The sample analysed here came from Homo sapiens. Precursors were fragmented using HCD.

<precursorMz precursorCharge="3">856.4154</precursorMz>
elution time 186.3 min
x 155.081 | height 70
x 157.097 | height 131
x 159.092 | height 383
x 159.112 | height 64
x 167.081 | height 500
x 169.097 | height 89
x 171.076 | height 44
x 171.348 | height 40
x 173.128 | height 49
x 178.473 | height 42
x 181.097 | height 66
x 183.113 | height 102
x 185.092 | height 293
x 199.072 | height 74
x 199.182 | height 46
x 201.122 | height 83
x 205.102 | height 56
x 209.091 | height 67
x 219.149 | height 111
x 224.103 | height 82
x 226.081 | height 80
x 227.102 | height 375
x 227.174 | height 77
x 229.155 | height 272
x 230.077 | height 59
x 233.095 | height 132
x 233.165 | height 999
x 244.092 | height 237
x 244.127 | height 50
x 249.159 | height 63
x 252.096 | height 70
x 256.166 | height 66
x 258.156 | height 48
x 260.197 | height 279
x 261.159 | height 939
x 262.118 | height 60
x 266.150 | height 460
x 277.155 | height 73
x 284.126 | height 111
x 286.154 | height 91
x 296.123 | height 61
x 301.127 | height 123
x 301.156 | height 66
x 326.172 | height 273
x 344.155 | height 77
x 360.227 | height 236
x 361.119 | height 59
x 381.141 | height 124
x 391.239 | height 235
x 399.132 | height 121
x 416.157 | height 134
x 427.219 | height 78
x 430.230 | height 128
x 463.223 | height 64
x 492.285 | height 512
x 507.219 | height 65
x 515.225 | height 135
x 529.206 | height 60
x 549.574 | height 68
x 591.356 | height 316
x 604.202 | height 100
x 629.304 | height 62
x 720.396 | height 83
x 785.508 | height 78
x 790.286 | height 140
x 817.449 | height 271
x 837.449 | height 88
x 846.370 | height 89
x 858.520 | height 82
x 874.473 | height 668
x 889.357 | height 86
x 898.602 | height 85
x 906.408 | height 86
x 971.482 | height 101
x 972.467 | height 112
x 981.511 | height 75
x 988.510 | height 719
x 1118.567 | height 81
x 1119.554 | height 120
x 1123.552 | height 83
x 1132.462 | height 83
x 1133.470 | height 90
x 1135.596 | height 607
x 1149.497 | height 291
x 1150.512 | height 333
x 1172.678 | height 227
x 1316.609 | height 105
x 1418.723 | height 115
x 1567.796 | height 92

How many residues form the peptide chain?
Number of residues: 22.

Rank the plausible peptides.
LFVWNDMNEPSVFNGPEVTMLK, confident

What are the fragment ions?
155.081: internal-GP | 157.097: internal-PS-CO | 159.092: imm. W | 167.081: internal-PS-H2O | 173.128: internal-VT-CO | 183.113: internal-VT-H2O | 185.092: internal-PS | 201.122: internal-VT | 205.102: internal-TM-CO | 209.091: internal-EP-H2O | 226.081: internal-NE-H2O | 227.102: internal-EP | 230.077: internal-ND | 233.095: internal-TM | 233.165: a2 | 244.092: internal-NE | 260.197: y2 | 261.159: b2 | 262.118: internal-FN | 284.126: internal-GPE | 286.154: internal-VW | 326.172: internal-PEV | 360.227: b3 | 361.119: internal-NDM | 391.239: y3 | 416.157: internal-WND | 427.219: internal-PEVT | 492.285: y4 | 515.225: internal-VWND | 591.356: y5 | 720.396: y6 | 817.449: y7 | 874.473: y8 | 906.408: b7 | 971.482: y9-NH3 | 988.510: y9 | 1118.567: y10-NH3 | 1132.462: b9-NH3 | 1133.470: b9-NH3 M+1 | 1135.596: y10 | 1149.497: b9 | 1418.723: y13